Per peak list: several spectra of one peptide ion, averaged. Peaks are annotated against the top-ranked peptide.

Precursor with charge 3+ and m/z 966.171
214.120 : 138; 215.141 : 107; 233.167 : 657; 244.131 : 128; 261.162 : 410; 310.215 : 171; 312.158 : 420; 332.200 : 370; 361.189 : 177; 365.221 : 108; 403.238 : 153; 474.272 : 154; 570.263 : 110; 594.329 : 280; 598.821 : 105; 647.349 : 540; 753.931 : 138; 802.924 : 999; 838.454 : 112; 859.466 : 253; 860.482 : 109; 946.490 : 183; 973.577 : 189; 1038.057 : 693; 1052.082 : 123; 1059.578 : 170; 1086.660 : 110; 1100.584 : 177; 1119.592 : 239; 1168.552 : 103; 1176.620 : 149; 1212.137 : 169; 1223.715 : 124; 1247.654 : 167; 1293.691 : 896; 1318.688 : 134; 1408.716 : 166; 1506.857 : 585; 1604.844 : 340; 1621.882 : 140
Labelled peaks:
ion	m/z
y8+	860.482
y9+	973.577
y10+	1086.660
y11+	1223.715
y13+	1506.857
y13++	753.931
y14+	1621.882
y18++	1038.057
y19++	1119.592
y20++	1176.620
y21++	1212.137
y22++	1247.654
y24++	1318.688
b2+	261.162
b3+	332.200
b4+	403.238
b5+	474.272
y14-NH3+	1604.844
y15-NH3++	859.466
a2+	233.167
internal-AAA	214.120
Candidates, best first: {"FIAAAANYPENIDPWHILQTGGKEIK": 0.99}
Modified residues: none
Calculated mass: 2895.4919 Da
Intensity explained: 52%
Protein: NADPH-dependent aldehyde reductase YqhD (yqhD, Q46856)
Organism: Escherichia coli

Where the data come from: The sample was taken from Escherichia coli. Peptide fragmentation: HCD.